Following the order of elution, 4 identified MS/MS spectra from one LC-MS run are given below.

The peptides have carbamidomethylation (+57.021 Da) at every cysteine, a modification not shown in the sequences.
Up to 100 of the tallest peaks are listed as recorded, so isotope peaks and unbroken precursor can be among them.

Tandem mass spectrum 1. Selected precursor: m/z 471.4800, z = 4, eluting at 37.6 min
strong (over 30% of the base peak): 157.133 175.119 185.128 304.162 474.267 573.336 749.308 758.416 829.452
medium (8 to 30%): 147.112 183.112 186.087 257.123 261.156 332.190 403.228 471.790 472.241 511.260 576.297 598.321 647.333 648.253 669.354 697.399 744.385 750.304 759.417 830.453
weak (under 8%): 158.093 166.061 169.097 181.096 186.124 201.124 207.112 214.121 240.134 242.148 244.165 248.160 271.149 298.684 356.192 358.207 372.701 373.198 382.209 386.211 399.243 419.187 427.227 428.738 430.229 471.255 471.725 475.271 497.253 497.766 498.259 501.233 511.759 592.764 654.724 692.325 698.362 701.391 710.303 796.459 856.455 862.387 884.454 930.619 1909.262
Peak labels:
y1 175.119
y2 304.162
y3 419.187
y5 648.253
y6 749.308
y7 862.387
b2 271.149
b3 399.243
b6 698.362
b8 884.454
b9^2 511.260
y1-17 158.093
b4-17^2 240.134
a8 856.455
b9^2 isotope 511.759
Best match: NRKPSDSVHITNDDER [99%]
Explained intensity: 19%
Cleavages seen: 10 of 15
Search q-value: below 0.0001
Neutral mass: 1881.891 Da

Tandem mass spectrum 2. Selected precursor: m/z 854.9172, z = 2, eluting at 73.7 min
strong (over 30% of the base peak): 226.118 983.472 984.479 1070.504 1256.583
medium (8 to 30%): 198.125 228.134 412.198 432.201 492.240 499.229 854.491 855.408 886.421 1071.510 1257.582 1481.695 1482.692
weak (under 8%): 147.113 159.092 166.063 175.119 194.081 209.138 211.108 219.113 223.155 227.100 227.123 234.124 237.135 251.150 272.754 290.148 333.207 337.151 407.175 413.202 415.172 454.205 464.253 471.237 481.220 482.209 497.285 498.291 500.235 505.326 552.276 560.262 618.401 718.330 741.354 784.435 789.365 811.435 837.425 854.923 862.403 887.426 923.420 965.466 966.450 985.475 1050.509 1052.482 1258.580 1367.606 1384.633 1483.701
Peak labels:
y1 175.119
y3 432.201
y4 560.262
y6 718.330
y7 789.365
y8 886.421
y9 983.472
y9^2 492.240
y10 1070.504
y11 1256.583
y12 1384.633
y13 1481.695
y13^2 741.354
b2 228.134
y3-17 415.172
y9-18 965.466
y9-17 966.450
y12-17 1367.606
b2-17 211.108
internal-QP-28 198.125
internal-QP 226.118
internal-PQW 412.198
internal-PQWS 499.229
internal-PPAGTQ 552.276
imm W 159.092
internal-QP isotope 227.123
internal-PQW isotope 413.202
internal-PQWS isotope 500.235
y8 isotope 887.426
y9 isotope 984.479
y9 2nd isotope 985.475
y10 isotope 1071.510
y11 isotope 1257.582
y11 2nd isotope 1258.580
y13 isotope 1482.692
y13 2nd isotope 1483.701
Best match: VQPQWSPPAGTQPCR [99%]
Explained intensity: 83%
Cleavages seen: 11 of 14
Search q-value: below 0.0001
Neutral mass: 1707.820 Da

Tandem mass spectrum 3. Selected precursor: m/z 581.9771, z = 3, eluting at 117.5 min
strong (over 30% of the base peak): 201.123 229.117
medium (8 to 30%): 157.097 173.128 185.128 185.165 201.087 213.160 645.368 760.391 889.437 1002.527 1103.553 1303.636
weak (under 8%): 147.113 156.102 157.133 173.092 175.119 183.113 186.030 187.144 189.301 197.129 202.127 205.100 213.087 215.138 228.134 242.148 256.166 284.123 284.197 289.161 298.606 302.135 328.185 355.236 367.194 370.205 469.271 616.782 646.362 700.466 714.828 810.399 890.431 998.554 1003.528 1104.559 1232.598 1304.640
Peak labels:
y1 147.113
y5 645.368
y6 760.391
y7 889.437
y8 1002.527
y9 1103.553
y10 1232.598
y11 1303.636
b2 229.117
b3 328.185
a2 201.123
internal-IA-28 157.133
internal-AE-28 173.092
internal-IA 185.128
internal-IV-28 185.165
internal-TL-28 187.144
internal-TL-18 197.129
internal-AE 201.087
internal-IV 213.160
internal-TL 215.138
internal-AET-18 284.123
internal-VIA 284.197
internal-AET 302.135
a2 isotope 202.127
y8 isotope 1003.528
y9 isotope 1104.559
y11 isotope 1304.640
Best match: DIVIAETLEDLDRNK [99%]
Explained intensity: 76%
Cleavages seen: 10 of 14
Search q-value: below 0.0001
Neutral mass: 1742.909 Da

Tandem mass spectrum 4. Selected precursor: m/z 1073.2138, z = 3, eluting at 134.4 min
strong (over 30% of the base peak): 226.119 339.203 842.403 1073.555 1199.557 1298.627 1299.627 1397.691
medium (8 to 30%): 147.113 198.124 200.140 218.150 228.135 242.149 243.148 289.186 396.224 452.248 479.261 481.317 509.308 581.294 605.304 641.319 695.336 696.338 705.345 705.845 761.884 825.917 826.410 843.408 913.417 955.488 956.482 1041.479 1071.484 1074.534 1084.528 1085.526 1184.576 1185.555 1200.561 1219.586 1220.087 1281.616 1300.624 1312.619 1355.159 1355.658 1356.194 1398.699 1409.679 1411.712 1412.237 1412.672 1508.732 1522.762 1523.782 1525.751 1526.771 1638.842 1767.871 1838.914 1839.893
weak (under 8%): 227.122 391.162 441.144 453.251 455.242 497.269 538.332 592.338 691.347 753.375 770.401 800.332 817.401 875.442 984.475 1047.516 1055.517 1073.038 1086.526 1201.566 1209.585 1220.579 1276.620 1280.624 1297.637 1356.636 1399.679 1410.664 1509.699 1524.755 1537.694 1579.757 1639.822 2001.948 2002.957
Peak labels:
y1 147.113
y2 218.150
y3 289.186
y4 452.248
y5 581.294
y6 695.336
y7 842.403
y8 955.488
y9 1084.528
y10 1199.557
y11 1298.627
y12 1397.691
y13 1525.751
y14 1638.842
y15 1767.871
y16 1838.914
y22^2 1219.586
y25^2 1355.159
y26^2 1411.712
b4 396.224
b5 509.308
y2-18 200.140
y11-18 1280.624
y13-17 1508.732
y15-18^2 875.442
internal-PQ-28 198.124
internal-PQ 226.119
internal-QV 228.135
internal-QL 242.149
internal-LPQ 339.203
internal-FNE 391.162
internal-PQLGT 497.269
internal-PQ isotope 227.122
y4 isotope 453.251
y6 isotope 696.338
y7 isotope 843.408
y9 isotope 1085.526
y9 2nd isotope 1086.526
y10 isotope 1200.561
y10 2nd isotope 1201.566
y22^2 isotope 1220.087
y22^2 2nd isotope 1220.579
y11-18 isotope 1281.616
y11 isotope 1299.627
y11 2nd isotope 1300.624
y25^2 isotope 1355.658
y12 isotope 1398.699
Best match: GLPQLGTLGAGNHYAEIQVVDEIFNEYAAK [99%]
Explained intensity: 63%
Cleavages seen: 19 of 29
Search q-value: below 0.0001
Neutral mass: 3216.620 Da

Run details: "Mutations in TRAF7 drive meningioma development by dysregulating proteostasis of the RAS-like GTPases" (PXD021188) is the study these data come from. Source species: Homo sapiens. The study asks how loss of the E3 ubiquitin ligase TRAF7, mutated in meningioma, rewires the proteome of primary meningeal cells. These shotgun proteome runs likely compare TRAF7 knockdown (shTRAF7) with GFP control knockdown (shGFP), in triplicate. Experimental condition: material: primary meningeal cells; extract: tryptic digest, total proteome. Proteolysis was carried out with trypsin. What were the spectra measured on? Q Exactive HF.